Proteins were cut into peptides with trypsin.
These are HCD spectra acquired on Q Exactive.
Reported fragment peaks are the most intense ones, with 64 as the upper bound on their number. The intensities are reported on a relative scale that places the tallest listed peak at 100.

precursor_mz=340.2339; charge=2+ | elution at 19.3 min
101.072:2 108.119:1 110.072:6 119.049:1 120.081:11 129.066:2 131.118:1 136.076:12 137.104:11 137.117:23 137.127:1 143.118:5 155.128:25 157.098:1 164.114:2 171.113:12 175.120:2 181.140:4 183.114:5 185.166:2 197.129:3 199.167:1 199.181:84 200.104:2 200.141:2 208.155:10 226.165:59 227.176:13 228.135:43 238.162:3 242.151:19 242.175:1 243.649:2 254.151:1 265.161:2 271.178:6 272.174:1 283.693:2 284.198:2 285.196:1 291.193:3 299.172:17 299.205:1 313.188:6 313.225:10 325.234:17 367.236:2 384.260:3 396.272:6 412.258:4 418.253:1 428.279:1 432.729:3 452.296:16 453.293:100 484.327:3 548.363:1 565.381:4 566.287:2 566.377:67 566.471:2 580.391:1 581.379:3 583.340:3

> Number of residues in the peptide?
It has 7 residues.

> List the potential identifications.
ILGAVAK[Label:13C(6)15N(2)] [probable, 85%]; else IIGAVAK[Label:13C(6)15N(2)] [unlikely, 10%]
Mass alone cannot separate the I and L versions.

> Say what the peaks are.
internal-GA-CO 101.07 | internal-GA 129.07 | y1-H2O 137.12 | internal-LG-CO 143.12 | y1 155.13 | internal-LG 171.11 | a2 199.18 | y2-H2O 208.16 | y2 226.17 | b2 227.18 | internal-GAV 228.14 | internal-LGA 242.15 | y6++ 283.69 | b3 284.20 | internal-GAVA 299.17 | y3 325.23 | y4 396.27 | y5 453.29 | y6 566.38

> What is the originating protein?
Vinculin (VCL, P18206), residues 824 to 830 (other genes whose proteins hold it: 1).

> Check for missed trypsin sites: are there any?
The peptide contains none.